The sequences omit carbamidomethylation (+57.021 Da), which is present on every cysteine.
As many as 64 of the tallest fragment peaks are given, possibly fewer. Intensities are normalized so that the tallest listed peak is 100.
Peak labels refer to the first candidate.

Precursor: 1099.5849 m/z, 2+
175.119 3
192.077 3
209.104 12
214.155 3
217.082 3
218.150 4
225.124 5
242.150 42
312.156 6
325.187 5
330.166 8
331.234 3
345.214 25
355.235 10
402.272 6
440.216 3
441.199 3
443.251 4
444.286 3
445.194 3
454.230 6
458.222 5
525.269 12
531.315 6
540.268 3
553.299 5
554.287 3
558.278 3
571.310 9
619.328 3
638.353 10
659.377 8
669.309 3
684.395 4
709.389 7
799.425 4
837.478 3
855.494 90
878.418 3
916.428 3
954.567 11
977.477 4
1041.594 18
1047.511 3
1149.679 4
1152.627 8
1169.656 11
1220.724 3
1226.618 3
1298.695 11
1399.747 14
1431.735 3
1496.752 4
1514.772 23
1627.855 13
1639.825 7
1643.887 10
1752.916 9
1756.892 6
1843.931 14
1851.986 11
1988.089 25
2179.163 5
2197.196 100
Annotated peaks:
mz,ion
214.16,a2
217.08,int SE
218.15,y2
225.12,b2-NH3
242.15,b2
312.16,int ISE-H2O
325.19,int PVQ
330.17,int ISE
331.23,y3
355.24,b3
402.27,y4
443.25,int ISEL
445.19,int SELD
454.23,int PVQE
458.22,int QISE
525.27,int PVQEA
531.32,y5
553.30,b5-H2O
554.29,b5-NH3
571.31,b5
638.35,int PVQEAL
659.38,y6
684.40,b6
799.43,b7
837.48,y8-H2O
855.49,y8
954.57,y9
1041.59,y10
1152.63,y11-NH3
1169.66,y11
1298.70,y12
1399.75,y13
1496.75,y14-H2O
1514.77,y14
1627.86,y15
1756.89,y16
1843.93,y17
What it could be:
1. IQISELDTEQSVPVQEALAK | 0.99
Modified residues: none | Theoretical neutral mass: 2197.1478 Da | Bond coverage: 16 of 19 | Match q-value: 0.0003 | From protein: Protein-export membrane protein SecF (secF, A0ABY3ZA71) | Organism: Streptomyces rimosus

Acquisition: Sample: Streptomyces rimosus subsp. rimosus. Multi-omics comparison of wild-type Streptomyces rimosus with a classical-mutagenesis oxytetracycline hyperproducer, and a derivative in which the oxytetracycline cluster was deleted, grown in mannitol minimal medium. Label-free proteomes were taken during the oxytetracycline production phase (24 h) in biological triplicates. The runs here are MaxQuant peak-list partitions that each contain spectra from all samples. Sample conditions: material: cells. The sample was digested using trypsin. MS instrument: Q Exactive HF. The software merged each recognised isotope cluster into one peak at charge 1.